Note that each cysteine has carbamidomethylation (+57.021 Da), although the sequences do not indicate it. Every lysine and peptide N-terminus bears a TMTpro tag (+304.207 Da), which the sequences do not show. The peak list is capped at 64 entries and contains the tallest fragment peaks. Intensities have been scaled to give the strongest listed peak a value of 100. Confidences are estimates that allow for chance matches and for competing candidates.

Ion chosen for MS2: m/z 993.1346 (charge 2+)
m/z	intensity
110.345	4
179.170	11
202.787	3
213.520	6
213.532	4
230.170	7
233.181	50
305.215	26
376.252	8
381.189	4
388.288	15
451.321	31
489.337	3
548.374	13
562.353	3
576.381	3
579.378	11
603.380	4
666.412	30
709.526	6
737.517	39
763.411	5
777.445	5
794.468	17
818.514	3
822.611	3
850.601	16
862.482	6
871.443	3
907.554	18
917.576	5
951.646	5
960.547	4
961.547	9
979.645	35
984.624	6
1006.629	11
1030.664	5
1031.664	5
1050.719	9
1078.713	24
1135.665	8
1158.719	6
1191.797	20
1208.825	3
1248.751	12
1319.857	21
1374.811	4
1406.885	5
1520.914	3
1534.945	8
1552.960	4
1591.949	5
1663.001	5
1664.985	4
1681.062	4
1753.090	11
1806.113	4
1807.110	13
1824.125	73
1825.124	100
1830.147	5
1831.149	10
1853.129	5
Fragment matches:
tag ion 305.215
y1 451.321
y2-NH3 562.353
y2 579.378
y3 666.412
a1 709.526
b1 737.517
y4-NH3 777.445
y4 794.468
a2 822.611
b2 850.601
y5 907.554
a3 951.646
b3 979.645
prec-NH3 2+ 984.624
y6 1006.629
a4 1050.719
b4 1078.713
y7 1135.665
b5 1191.797
y8 1248.751
b6 1319.857
b7 1406.885
b8 1534.945
Putative peptide: KLEVLQSQK (secure, 99%)
Modifications: only the fixed ones | Formula: C71[13C]21H160N16[15N]6O24 | Precursor error: +2.2 ppm | Cleavages seen: 8 of 8 | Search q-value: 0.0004 | Organism: Homo sapiens | Observed mass: 1984.255 Da | Stretches of unproven order: none

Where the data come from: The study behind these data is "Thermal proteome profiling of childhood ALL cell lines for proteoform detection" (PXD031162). The sample was prepared from Homo sapiens. Experimental condition: material: cells; health: childhood B cell precursor acute lymphoblastic leukemia; extract: soluble protein after heat treatment; fraction: 55. The peptides come from proteins digested with trypsin. Measured on Q Exactive HF (HCD).